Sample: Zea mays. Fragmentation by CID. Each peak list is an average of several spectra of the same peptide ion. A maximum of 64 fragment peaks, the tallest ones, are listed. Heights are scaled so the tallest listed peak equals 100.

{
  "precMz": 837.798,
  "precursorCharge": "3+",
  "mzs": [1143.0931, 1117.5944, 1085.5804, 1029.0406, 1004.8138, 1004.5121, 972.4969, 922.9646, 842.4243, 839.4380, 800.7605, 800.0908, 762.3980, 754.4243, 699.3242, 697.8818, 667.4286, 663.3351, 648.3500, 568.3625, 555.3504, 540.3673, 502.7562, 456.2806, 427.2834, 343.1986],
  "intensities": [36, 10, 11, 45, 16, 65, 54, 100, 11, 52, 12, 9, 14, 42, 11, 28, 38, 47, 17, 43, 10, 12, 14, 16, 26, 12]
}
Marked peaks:
ion	m/z
y7	663.3351
y10 +PMI	1004.5121
y10²⁺	502.7562
y11 +L	1117.5944
y17²⁺	922.9646
y18²⁺ +V	972.4969
y19²⁺ +I	1029.0406
y20²⁺ +I	1085.5804
y21²⁺ +D	1143.0931
y21³⁺	762.3980
y22³⁺ +L	800.0908
b5	568.3625
b6 +V	667.4286
b11²⁺	648.3500
b12²⁺ +V	697.8818
b13²⁺ +L	754.4243
a5	540.3673
Candidate peptides:
- LLDIIVPHQEHVLPMIPSGGAFK, 0.90
Modifications: none; Formula: C117H187N29O30S; Theoretical neutral mass: 2510.3719 Da; Matched intensity: 78%; Cleavages seen: 10 of 22